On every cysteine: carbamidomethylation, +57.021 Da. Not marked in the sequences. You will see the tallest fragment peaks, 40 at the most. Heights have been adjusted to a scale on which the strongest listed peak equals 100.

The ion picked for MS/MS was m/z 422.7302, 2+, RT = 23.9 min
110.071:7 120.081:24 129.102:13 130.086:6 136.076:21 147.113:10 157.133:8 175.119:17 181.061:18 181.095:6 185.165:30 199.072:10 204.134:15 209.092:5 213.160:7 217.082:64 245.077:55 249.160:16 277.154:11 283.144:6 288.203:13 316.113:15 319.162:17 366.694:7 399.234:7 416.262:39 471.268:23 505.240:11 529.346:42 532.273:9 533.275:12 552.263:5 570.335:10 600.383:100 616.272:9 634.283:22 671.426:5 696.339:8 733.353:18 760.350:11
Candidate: DEAIQLR, probability 0.99
Formula: C35H61N11O13
Calculated monoisotopic mass: 843.4450 Da
Error: +1.0 ppm
Matched intensity: 48%
Backbone bonds with an ion: 5 of 6
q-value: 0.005
Source protein: ATP-dependent 6-phosphofructokinase, liver type (Pfkl, P12382)
Position in protein: 368-374
Taxon: Mus musculus
Precursor neutral mass: 843.446 Da
Cleavage: one end was not made by the enzyme
Matched peaks:
110.071 7 ?
120.081 24 ?
129.102 13 ?
130.086 6 ?
136.076 21 ?
147.113 10 ?
157.133 8 ?
175.119 17 y1+
181.061 18 ?
181.095 6 ?
185.165 30 ?
199.072 10 ?
204.134 15 ?
209.092 5 ?
213.160 7 ?
217.082 64 a2+
245.077 55 b2+
249.160 16 ?
277.154 11 ?
283.144 6 ?
288.203 13 y2+
316.113 15 b3+
319.162 17 ?
366.694 7 ?
399.234 7 y3-NH3+
416.262 39 y3+
471.268 23 ?
505.240 11 ?
529.346 42 y4+
532.273 9 ?
533.275 12 ?
552.263 5 ?
570.335 10 ?
600.383 100 y5+
616.272 9 ?
634.283 22 ?
671.426 5 ?
696.339 8 ?
733.353 18 ?
760.350 11 ?

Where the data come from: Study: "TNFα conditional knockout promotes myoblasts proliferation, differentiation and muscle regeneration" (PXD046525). Origin (species): Mus musculus. Conditions of this sample: material: primary myoblasts; genotype: floxed control (Tnf flox); time: 2 days differentiation; extract: cytoplasmic protein fraction. Protease for the digest: trypsin. Fragmentation by HCD; spectra measured on Orbitrap Exploris 480.